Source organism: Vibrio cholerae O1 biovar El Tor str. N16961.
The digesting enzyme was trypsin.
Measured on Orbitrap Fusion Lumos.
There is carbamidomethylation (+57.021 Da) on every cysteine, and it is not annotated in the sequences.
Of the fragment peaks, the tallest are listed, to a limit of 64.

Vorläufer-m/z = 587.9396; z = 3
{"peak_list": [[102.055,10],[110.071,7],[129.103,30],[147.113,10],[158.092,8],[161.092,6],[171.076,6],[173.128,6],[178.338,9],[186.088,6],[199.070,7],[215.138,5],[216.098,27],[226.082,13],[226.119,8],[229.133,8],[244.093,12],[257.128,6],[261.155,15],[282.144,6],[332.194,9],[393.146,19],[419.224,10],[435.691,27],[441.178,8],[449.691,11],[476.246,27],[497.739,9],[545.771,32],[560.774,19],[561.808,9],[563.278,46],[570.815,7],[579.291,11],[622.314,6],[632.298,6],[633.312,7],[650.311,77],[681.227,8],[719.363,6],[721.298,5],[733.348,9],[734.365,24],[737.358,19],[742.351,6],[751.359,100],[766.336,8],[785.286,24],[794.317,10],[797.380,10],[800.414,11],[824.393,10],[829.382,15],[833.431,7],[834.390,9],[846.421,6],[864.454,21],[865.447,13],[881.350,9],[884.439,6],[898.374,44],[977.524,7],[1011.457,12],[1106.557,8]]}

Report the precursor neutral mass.
Computed: 1760.797 Da. Method: (m/z − 1.00728) × 3.

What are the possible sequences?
{"NEQM[+15.9949]HELLTSSGSANK": "almost certain"}

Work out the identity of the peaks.
  102.055 imm(E)
  110.071 imm(H)
  129.103 y1-H2O
  147.113 y1
  158.092 AN-CO internal
  186.088 AN internal
  215.138 LT internal
  216.098 a2
  226.082 b2-H2O
  244.093 b2
  261.155 y2
  282.144 y6++
  332.194 y3
  393.146 b6++
  419.224 y4
  441.178 b7-NH3++
  449.691 b7++
  476.246 y5
  563.278 y6
  622.314 y12++
  632.298 y7-H2O
  650.311 y7
  733.348 y8-H2O
  751.359 y8
  785.286 b6
  824.393 y15++
  846.421 y9-H2O
  881.350 b7-NH3
  898.374 b7
  977.524 y10
  1011.457 b8
  1106.557 y11

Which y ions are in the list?
y1, y2, y3, y4, y5, y6, y7, y8, y10, y11, y12 and y15.

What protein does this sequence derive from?
ATP synthase subunit delta (atpH, Q9KNH2), residues 41 to 56.

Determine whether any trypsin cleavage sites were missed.
No, none.